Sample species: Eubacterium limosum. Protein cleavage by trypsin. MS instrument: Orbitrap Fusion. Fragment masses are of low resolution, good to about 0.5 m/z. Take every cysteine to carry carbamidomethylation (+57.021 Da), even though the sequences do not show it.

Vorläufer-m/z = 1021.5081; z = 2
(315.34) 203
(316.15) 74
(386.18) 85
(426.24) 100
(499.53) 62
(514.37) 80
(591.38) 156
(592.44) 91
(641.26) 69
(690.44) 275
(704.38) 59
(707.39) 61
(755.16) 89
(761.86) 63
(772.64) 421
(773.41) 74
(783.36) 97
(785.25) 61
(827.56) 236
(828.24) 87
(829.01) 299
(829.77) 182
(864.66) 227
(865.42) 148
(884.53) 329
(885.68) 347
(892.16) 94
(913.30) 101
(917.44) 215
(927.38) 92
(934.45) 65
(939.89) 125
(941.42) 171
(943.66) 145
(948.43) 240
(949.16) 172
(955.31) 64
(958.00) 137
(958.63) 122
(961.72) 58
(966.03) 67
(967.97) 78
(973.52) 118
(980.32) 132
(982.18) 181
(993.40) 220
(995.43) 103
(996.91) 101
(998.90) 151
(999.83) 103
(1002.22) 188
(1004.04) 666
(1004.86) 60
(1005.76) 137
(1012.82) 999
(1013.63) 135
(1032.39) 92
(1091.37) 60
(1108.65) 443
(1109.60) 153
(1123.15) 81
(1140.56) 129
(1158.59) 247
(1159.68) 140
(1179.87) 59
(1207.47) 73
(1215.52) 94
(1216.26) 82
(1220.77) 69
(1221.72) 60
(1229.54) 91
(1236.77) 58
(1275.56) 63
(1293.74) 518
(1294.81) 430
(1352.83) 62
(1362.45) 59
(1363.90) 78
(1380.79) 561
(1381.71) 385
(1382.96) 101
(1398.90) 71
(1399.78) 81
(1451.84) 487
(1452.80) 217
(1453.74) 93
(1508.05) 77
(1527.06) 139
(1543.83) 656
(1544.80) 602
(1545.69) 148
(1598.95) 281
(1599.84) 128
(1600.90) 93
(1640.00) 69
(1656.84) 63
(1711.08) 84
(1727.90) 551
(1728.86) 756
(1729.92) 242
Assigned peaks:
mz,ion
315.34,y3
386.18,b4
499.53,b5
591.38,y5
690.44,y6
772.64,y14++
827.56,y7
829.01,y15++
864.66,b16++
884.53,y8
885.68,y16++
917.44,b9-NH3
934.45,b9
1012.82,precursor-H2O++
1108.65,y10
1109.60,y10 13C
1140.56,b11-H2O
1158.59,b11
1159.68,b11 13C
1215.52,b12
1236.77,y11
1293.74,y12
1294.81,y12 13C
1352.83,b13
1380.79,y13
1381.71,y13 13C
1451.84,b14
1452.80,b14 13C
1543.83,y14
1544.80,y14 13C
1598.95,b15
1599.84,b15 13C
1640.00,y15-NH3
1656.84,y15
1727.90,b16
Shortlist: {"GSQLIYSGQSHGHVFEPAK": "99%"}
Explained intensity: 56%
Observed mass: 2041.002 Da